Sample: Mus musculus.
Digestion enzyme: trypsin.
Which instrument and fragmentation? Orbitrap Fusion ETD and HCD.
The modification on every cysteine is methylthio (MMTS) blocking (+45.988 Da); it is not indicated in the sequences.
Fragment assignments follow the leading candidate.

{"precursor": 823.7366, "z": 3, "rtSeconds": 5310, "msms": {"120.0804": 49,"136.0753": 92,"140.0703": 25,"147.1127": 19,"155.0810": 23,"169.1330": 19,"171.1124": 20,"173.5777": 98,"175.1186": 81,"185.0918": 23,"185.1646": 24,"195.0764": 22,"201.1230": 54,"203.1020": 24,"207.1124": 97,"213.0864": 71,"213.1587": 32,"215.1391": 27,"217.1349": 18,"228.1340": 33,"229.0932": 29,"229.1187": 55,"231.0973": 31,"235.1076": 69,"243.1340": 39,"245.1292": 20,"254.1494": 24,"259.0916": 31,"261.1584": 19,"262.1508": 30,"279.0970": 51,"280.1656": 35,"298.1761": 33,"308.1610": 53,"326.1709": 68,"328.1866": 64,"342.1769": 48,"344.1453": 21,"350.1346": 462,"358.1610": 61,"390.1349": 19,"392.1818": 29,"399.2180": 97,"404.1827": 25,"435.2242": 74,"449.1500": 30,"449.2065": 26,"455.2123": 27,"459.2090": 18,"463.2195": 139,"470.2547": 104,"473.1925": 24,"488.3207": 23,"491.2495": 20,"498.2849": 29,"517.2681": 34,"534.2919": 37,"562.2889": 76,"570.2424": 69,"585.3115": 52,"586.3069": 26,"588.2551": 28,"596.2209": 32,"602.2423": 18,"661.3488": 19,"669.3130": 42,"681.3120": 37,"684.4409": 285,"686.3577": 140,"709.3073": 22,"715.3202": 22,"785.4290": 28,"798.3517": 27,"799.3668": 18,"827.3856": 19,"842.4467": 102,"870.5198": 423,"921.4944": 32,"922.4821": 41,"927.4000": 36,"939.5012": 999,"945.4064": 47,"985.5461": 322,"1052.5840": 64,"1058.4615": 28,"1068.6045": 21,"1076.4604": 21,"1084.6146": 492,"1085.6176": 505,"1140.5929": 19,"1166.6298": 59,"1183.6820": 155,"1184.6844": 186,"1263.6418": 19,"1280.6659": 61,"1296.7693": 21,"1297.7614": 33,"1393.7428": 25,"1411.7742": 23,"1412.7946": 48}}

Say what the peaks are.
175.1186 = y1 +R, 262.1508 = y2 +S, 498.2849 = y4 +VH, 585.3115 = y5 +S, 686.3577 = y6 +T, 785.4290 = y7 +V, 842.4467 = y8 +G, 939.5012 = y9 +P, 470.2547 = y9²⁺, 1052.5840 = y10 +L, 1166.6298 = y11 +N, 1280.6659 = y12 +N, 1393.7428 = y13 +L, 231.0973 = b2 +ET, 588.2551 = b5 +IED, 945.4064 = b8 +VEE, 921.4944 = y9-H2O, 922.4821 = y9-NH3, 1263.6418 = y12-NH3, 213.0864 = b2-H2O, 326.1709 = b3-H2O, 455.2123 = b4-H2O, 570.2424 = b5-H2O, 669.3130 = b6-H2O, 798.3517 = b7-H2O, 927.4000 = b8-H2O, 203.1020 = a2, 254.1494 = PGV internal, 342.1769 = LNN internal, 344.1453 = EDV internal, 358.1610 = IED internal, 390.1349 = EEM internal, 459.2090 = TIED internal

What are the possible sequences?
ETIEDVEEMLNNLPGVTSVHSR
Certainty: near certain, 99%
Lower-ranked matches: none
Probably mixed in: AYDLVVDWPVTLVR/2 at m/z 823.45, with 235.1076 = b2, 350.1346 = b3, 463.2195 = b4, 488.3207 = y4, 562.2889 = b5, 684.4409 = y6, 870.5198 = y7, 985.5461 = y8, 1084.6146 = y9, 1183.6820 = y10, 1296.7693 = y11